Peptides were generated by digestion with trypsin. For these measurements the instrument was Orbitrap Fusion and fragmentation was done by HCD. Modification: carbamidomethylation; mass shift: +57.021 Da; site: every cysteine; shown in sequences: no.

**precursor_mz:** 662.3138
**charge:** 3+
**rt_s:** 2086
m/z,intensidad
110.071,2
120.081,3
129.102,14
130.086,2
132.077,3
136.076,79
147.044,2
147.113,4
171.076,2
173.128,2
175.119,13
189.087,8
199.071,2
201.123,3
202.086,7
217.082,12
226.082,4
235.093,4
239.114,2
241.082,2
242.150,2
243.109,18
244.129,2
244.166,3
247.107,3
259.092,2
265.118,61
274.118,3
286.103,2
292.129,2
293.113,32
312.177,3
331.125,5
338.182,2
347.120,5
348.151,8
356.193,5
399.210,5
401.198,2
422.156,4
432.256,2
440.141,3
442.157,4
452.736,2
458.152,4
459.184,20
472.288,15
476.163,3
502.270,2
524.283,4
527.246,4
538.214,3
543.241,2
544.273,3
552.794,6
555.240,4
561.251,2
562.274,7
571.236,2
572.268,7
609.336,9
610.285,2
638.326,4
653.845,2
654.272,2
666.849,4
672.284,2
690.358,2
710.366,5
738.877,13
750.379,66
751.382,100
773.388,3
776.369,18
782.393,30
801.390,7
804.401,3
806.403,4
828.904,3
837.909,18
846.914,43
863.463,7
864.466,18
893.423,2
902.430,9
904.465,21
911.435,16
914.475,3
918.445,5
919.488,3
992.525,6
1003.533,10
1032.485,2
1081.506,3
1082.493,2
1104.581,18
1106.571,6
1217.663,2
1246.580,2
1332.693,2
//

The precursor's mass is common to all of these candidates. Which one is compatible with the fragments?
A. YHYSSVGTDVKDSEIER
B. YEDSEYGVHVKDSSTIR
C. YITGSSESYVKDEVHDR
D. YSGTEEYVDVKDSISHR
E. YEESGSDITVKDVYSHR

E
Match counts for b and y ions: 3 for A, 4 for B, 2 for C, 5 for D and 22 for E.

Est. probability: 99%
Peak labels: 110.071 -> imm. H; 136.076 -> imm. Y; 173.128 -> internal TV-28; 175.119 -> y1; 201.123 -> internal TV; 241.082 -> internal EE-18; 244.129 -> internal KD; 259.092 -> internal EE; 265.118 -> a2; 293.113 -> b2; 312.177 -> y2; 347.120 -> internal SGSD; 399.210 -> y3; 422.156 -> b3; 452.736 -> y7(2+); 502.270 -> y8(2+); 552.794 -> y9(2+); 562.274 -> y4; 609.336 -> y10(2+); 666.849 -> y11(2+); 710.366 -> y12(2+); 738.877 -> y13(2+); 773.388 -> y14-18(2+); 776.369 -> y6; 782.393 -> y14(2+); 837.909 -> y15-18(2+); 846.914 -> y15(2+); 902.430 -> y16-18(2+); 904.465 -> y7; 911.435 -> y16(2+); 1003.533 -> y8; 1104.581 -> y9; 1217.663 -> y10; 1332.693 -> y11
Likely interfering peptide: SENQIPESVYR, 2+, precursor 661.32. Ions: 217.082 -> b2; 331.125 -> b3; 338.182 -> y2; 459.184 -> b4; 524.283 -> y4; 572.268 -> b5; 750.379 -> y6; 863.463 -> y7